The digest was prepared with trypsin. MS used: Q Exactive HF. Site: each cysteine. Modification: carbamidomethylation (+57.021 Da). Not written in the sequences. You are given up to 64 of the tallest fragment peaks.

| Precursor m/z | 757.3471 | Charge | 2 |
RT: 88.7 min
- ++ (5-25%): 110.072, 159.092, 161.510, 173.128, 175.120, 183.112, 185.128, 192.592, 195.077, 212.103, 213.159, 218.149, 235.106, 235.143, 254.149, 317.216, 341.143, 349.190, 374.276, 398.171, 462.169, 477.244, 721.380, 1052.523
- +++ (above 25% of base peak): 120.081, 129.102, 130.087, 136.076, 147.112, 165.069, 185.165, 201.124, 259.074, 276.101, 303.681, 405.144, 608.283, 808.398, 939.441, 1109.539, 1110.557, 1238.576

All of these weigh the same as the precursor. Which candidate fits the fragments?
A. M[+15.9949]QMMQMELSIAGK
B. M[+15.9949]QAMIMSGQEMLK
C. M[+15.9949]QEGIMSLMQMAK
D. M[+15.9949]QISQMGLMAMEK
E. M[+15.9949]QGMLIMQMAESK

Best fit: C
Matched b and y ions per candidate: 3 for A, 3 for B, 14 for C, 3 for D and 3 for E.

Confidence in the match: firm
Peaks accounted for: 147.112 y1 | 218.149 y2 | 349.190 y3 | 477.244 y4 | 608.283 y5 | 721.380 y6 | 808.398 y7 | 939.441 y8 | 1052.523 y9 | 1109.539 y10 | 1238.576 y11 | 276.101 b2 | 405.144 b3 | 462.169 b4 | 129.102 y1-H2O | 130.087 y1-NH3 | 201.124 y2-NH3 | 212.103 b2-CH4SO | 259.074 b2-NH3 | 341.143 b3-CH4SO